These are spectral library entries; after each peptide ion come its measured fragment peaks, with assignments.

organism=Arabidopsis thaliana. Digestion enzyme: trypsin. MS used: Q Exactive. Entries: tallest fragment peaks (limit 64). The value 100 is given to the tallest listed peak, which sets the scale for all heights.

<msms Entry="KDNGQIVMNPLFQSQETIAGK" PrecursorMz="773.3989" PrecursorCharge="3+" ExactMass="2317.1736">
<Mz>167.092 171.112 173.092 175.119 183.113 183.150 186.123 187.107 187.144 199.180 200.139 201.088 201.124 204.135 211.144 215.138 216.098 217.082 226.118 227.175 228.135 229.100 240.134 244.130 244.166 258.145 275.171 276.133 286.138 292.131 298.175 316.190 343.159 357.251 388.254 489.303 543.253 589.340 618.349 628.341 656.338 720.370 746.410 755.404 775.445 833.439 835.442 869.434 886.444 888.553 944.472 961.496 983.471 984.455 999.483 1000.493 1048.551 1108.558 1109.575 1150.544 1210.620 1220.615 1319.660 1320.682</Mz>
<i>10 9 4 41 21 33 5 16 16 24 5 4 16 28 27 27 14 9 10 5 9 18 10 9 30 20 40 5 29 9 5 10 4 5 5 10 18 4 9 4 56 4 9 55 23 54 43 5 33 9 16 17 19 4 9 100 10 47 17 27 4 10 17 9</i>
<ion>"" "" "" "" "" "PL-CO internal" "y2-H2O" "y2-NH3" "TI-CO internal" "" "" "" "" "y2" "PL internal" "TI internal" "QS internal" "" "b2-H2O" "" "" "" "" "b2" "" "y3-NH3" "y3" "FQ internal" "" "" "" "" "" "" "y4" "y5" "b5" "" "y6" "a6" "b6" "" "y7" "b7" "" "y8" "" "b8-NH3" "b8" "" "y9-NH3" "y9" "b9-NH3" "" "" "b9" "" "y10" "" "" "b11" "" "" ""</ion>
</msms>
How sure: confident, 99%